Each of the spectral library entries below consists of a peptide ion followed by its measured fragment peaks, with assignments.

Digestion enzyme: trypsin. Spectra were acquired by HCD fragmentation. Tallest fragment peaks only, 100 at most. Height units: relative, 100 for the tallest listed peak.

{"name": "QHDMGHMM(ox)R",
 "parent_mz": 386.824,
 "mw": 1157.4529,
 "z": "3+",
 "peaks": [
  {"x": 120.08, "relInt": 6},
  {"x": 127.09, "relInt": 28},
  {"x": 129.07, "relInt": 9},
  {"x": 129.10, "relInt": 58},
  {"x": 130.05, "relInt": 6},
  {"x": 130.07, "relInt": 10},
  {"x": 130.09, "relInt": 14},
  {"x": 147.11, "relInt": 25},
  {"x": 155.08, "relInt": 12},
  {"x": 158.09, "relInt": 9, "assignment": "y1-NH3+"},
  {"x": 159.08, "relInt": 6},
  {"x": 159.09, "relInt": 10},
  {"x": 166.06, "relInt": 8},
  {"x": 167.09, "relInt": 14},
  {"x": 171.08, "relInt": 13},
  {"x": 175.12, "relInt": 71, "assignment": "y1+"},
  {"x": 176.08, "relInt": 12},
  {"x": 195.09, "relInt": 10},
  {"x": 201.12, "relInt": 6},
  {"x": 204.08, "relInt": 9},
  {"x": 219.08, "relInt": 14},
  {"x": 220.12, "relInt": 20},
  {"x": 221.08, "relInt": 5},
  {"x": 221.10, "relInt": 73},
  {"x": 221.13, "relInt": 6},
  {"x": 239.63, "relInt": 6},
  {"x": 240.14, "relInt": 5},
  {"x": 241.13, "relInt": 7},
  {"x": 243.11, "relInt": 10},
  {"x": 244.17, "relInt": 8},
  {"x": 248.11, "relInt": 21, "assignment": "b2-H2O+"},
  {"x": 249.10, "relInt": 68, "assignment": "b2-NH3+"},
  {"x": 253.09, "relInt": 11},
  {"x": 254.65, "relInt": 13},
  {"x": 258.16, "relInt": 40, "assignment": "y2-CH4SO+"},
  {"x": 263.63, "relInt": 29, "assignment": "y4-CH4SO++"},
  {"x": 274.62, "relInt": 5},
  {"x": 275.61, "relInt": 6},
  {"x": 292.14, "relInt": 26},
  {"x": 295.63, "relInt": 16, "assignment": "y4++"},
  {"x": 307.13, "relInt": 13},
  {"x": 312.18, "relInt": 6},
  {"x": 317.67, "relInt": 13},
  {"x": 320.48, "relInt": 7},
  {"x": 322.15, "relInt": 21, "assignment": "y2+"},
  {"x": 322.81, "relInt": 17},
  {"x": 325.81, "relInt": 9},
  {"x": 326.14, "relInt": 23},
  {"x": 330.64, "relInt": 29},
  {"x": 331.13, "relInt": 50},
  {"x": 334.82, "relInt": 9},
  {"x": 335.14, "relInt": 17},
  {"x": 336.14, "relInt": 5},
  {"x": 337.50, "relInt": 6},
  {"x": 337.83, "relInt": 23},
  {"x": 341.19, "relInt": 13},
  {"x": 343.82, "relInt": 15},
  {"x": 344.15, "relInt": 18},
  {"x": 344.64, "relInt": 11, "assignment": "b6-H2O++"},
  {"x": 345.13, "relInt": 16, "assignment": "b6-NH3++"},
  {"x": 353.82, "relInt": 5},
  {"x": 354.15, "relInt": 8},
  {"x": 357.19, "relInt": 5},
  {"x": 357.66, "relInt": 20, "assignment": "y6-CH4SO++"},
  {"x": 358.83, "relInt": 6},
  {"x": 359.16, "relInt": 18},
  {"x": 359.49, "relInt": 77},
  {"x": 359.82, "relInt": 100},
  {"x": 363.14, "relInt": 28, "assignment": "b3-H2O+"},
  {"x": 364.12, "relInt": 41, "assignment": "b3-NH3+"},
  {"x": 365.15, "relInt": 9},
  {"x": 365.49, "relInt": 6},
  {"x": 375.48, "relInt": 6},
  {"x": 380.82, "relInt": 18, "assignment": "precursor-H2O+++"},
  {"x": 381.15, "relInt": 29, "assignment": "b3+"},
  {"x": 382.70, "relInt": 5},
  {"x": 389.20, "relInt": 95, "assignment": "y3-CH4SO+"},
  {"x": 389.66, "relInt": 13, "assignment": "y6++"},
  {"x": 397.20, "relInt": 6},
  {"x": 414.21, "relInt": 6},
  {"x": 415.18, "relInt": 34, "assignment": "y7-CH4SO++"},
  {"x": 431.23, "relInt": 7},
  {"x": 437.20, "relInt": 6},
  {"x": 441.16, "relInt": 6, "assignment": "HDMG internal"},
  {"x": 447.18, "relInt": 11, "assignment": "y7++"},
  {"x": 453.19, "relInt": 29, "assignment": "y3+"},
  {"x": 483.71, "relInt": 9},
  {"x": 495.17, "relInt": 8, "assignment": "b4-NH3+"},
  {"x": 515.70, "relInt": 6, "assignment": "y8++"},
  {"x": 525.79, "relInt": 16},
  {"x": 526.25, "relInt": 13, "assignment": "y4-CH4SO+"},
  {"x": 537.29, "relInt": 23},
  {"x": 551.20, "relInt": 21, "assignment": "b5-H2O+"},
  {"x": 552.19, "relInt": 21, "assignment": "b5-NH3+"},
  {"x": 583.28, "relInt": 26, "assignment": "y5-CH4SO+"},
  {"x": 590.25, "relInt": 5, "assignment": "y4+"},
  {"x": 634.34, "relInt": 35},
  {"x": 644.40, "relInt": 5},
  {"x": 647.28, "relInt": 9, "assignment": "y5+"},
  {"x": 689.26, "relInt": 6, "assignment": "b6-NH3+"}
]}
Estimated probability: 85%
Also possible: QHDMGHM(ox)MR (confidence 15%)